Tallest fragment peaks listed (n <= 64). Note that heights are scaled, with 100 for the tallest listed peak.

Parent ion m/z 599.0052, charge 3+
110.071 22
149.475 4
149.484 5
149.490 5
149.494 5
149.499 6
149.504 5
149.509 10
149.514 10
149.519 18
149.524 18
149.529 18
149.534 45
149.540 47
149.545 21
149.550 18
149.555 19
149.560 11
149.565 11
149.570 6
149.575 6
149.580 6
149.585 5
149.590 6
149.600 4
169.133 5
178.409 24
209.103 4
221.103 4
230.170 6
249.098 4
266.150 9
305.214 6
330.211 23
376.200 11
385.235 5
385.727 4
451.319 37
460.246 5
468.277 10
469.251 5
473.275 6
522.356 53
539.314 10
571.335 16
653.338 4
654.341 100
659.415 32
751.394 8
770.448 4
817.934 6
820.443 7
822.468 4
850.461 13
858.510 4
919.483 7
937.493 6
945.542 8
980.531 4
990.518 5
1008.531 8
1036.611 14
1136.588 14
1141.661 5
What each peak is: {"imm(H)": 110.071, "HA internal": 209.103, "tag ion": 305.214, "y3^2+": 330.211, "y4-NH3^2+": 385.727, "y1": 451.319, "b1": 468.277, "y6^2+": 473.275, "y2": 522.356, "b2": 539.314, "y8^2+": 571.335, "b3": 654.341, "y3": 659.415, "b4": 751.394, "y4-NH3": 770.448, "a5": 822.468, "b5": 850.461, "y5": 858.510, "b6-H2O": 919.483, "b6": 937.493, "y6": 945.542, "a7": 980.531, "b7-H2O": 990.518, "b7": 1008.531, "b8": 1136.588, "y8": 1141.661}
Leading candidate: (tmtpro)-YADPVSAQHAK(tmtpro)
P(correct): 0.99
Alternative assignments: -
Bonds covered: 10 of 10 | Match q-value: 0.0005 | From protein: Polypyrimidine tract-binding protein 1 (PTBP1, P26599) | Location: 228-238 | Species: Homo sapiens | Precursor neutral mass: 1793.994 Da

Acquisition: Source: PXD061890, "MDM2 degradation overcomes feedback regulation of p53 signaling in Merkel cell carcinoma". Taxonomy: Homo sapiens. Proteins were cut into peptides with trypsin. Which instrument and fragmentation? Orbitrap Fusion Lumos and HCD.